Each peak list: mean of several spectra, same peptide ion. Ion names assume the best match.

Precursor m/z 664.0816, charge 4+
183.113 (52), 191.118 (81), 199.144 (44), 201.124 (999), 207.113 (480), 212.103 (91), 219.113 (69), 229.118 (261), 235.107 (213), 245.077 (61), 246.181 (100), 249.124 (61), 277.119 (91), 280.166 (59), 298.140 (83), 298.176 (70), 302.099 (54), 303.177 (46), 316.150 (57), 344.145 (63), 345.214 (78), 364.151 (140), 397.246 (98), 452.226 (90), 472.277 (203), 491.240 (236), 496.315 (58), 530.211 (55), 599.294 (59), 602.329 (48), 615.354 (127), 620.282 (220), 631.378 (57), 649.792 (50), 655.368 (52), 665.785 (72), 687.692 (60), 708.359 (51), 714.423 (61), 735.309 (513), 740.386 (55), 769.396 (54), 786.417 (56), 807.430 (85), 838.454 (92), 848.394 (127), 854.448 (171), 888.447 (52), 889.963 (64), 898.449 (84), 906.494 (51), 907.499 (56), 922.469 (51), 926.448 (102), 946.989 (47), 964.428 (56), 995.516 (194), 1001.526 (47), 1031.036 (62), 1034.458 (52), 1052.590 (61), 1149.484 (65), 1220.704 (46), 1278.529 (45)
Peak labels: 246.18 = y2 | 472.28 = y4 | 786.42 = y6 | 229.12 = b2 | 316.15 = b3 | 298.14 = b3-H2O | 201.12 = a2 | 364.15 = internal SFE
Shortlist: {"DISFEAPNAPHVFQK[Propionamide]DWQPEVK": "60%"}

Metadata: Species sampled: Escherichia coli. Spectra were acquired by HCD fragmentation.